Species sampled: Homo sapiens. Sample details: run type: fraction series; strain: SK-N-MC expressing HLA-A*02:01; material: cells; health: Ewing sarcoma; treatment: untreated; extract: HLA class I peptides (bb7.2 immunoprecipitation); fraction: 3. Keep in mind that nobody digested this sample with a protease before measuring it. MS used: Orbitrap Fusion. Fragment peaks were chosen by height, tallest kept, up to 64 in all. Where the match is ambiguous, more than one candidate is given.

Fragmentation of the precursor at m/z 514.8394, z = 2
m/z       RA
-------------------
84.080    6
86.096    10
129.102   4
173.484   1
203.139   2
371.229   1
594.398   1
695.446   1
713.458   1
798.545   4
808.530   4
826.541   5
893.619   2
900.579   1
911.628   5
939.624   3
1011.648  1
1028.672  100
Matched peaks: 1028.672 is p, 86.096 is imm. L/I, 84.080 is imm. K-NH3, 826.541 is b7, 911.628 is a8, 798.545 is a7, 808.530 is b7-H2O, 939.624 is b8, 203.139 is y2, 900.579 is y8, 594.398 is b5-H2O, 713.458 is b6, 695.446 is b6-H2O, 371.229 is b3
ID: KLEKLTILA
Probability: 0.90
Not ruled out: KLGLSLTIIA (0.05)
The evidence is split between these peptides.
Chemical formula: C48H89N11O13
Calculated mass: 1027.6641 Da
Precursor error: +0.1 ppm
Bonds covered: 5 of 8
Species: Homo sapiens
Precursor neutral mass: 1027.664 Da
Residues the ladder does not order: L2-E3, K4-T6